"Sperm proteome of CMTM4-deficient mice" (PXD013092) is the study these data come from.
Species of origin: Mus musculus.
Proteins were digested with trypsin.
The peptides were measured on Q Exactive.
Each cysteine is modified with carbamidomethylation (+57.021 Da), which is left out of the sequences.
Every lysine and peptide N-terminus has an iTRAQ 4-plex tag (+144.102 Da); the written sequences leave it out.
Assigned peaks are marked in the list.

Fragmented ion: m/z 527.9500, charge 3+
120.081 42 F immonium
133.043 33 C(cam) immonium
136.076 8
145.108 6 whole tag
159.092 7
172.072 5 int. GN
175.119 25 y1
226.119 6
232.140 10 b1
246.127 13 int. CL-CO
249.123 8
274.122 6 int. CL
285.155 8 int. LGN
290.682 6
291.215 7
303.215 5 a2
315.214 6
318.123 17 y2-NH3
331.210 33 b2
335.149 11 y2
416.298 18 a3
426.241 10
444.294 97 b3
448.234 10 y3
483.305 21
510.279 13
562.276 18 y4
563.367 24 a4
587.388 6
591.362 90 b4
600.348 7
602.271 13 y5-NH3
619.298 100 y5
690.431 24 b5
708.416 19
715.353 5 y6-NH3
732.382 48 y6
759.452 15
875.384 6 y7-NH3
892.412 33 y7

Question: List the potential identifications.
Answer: SVLFVCLGNICR
How sure: 99%
Other contenders: none

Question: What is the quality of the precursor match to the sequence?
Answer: The calculated m/z equals 527.9502; accordingly, the error equals -0.5 ppm.

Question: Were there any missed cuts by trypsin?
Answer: None.

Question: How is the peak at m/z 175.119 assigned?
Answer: For m/z 175.119, the assignment is y1: the last residue (R), charge 1+.